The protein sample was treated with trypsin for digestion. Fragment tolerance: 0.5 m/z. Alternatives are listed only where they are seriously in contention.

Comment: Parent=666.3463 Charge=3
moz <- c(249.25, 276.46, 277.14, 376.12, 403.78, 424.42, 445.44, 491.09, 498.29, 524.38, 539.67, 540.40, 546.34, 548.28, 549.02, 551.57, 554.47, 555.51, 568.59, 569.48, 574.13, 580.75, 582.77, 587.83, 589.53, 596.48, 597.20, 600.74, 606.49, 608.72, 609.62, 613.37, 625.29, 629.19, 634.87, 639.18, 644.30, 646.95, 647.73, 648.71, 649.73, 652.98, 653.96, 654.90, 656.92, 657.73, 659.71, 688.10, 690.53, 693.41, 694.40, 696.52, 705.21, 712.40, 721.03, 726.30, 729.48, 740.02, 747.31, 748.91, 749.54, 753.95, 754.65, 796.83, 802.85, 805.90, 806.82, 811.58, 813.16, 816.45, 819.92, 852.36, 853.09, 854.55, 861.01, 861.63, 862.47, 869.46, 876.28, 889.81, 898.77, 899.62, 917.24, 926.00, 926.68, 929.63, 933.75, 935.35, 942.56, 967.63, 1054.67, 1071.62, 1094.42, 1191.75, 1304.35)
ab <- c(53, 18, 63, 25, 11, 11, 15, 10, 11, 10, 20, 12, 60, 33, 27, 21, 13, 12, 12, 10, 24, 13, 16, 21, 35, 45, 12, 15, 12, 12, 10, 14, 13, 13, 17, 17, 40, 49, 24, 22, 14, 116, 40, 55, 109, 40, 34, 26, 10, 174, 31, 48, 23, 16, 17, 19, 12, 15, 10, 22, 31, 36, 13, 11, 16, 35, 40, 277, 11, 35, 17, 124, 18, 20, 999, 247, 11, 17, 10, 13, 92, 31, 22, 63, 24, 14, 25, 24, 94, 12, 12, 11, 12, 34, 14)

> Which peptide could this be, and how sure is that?
LYVDDVDNKELFTNAIK 0.99

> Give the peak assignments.
546.34: y5
693.41: y6 +F
935.35: y8 +EL
589.53: y10^2 +NK
646.95: y11^2 +D
696.52: y12^2 +V
753.95: y13^2 +D
811.58: y14^2 +D
861.01: y15^2 +V
942.56: y16^2 +Y
277.14: b2 +LY
376.12: b3 +V
705.21: b6 +DDV
1191.75: b10
596.48: b10^2
652.98: b11^2 +L
926.00: b16^2
249.25: a2
852.36: y15-18^2 or y15-17^2
694.40: y6 iso1

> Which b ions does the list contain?
b2, b3, b6, b10, b11 and b16.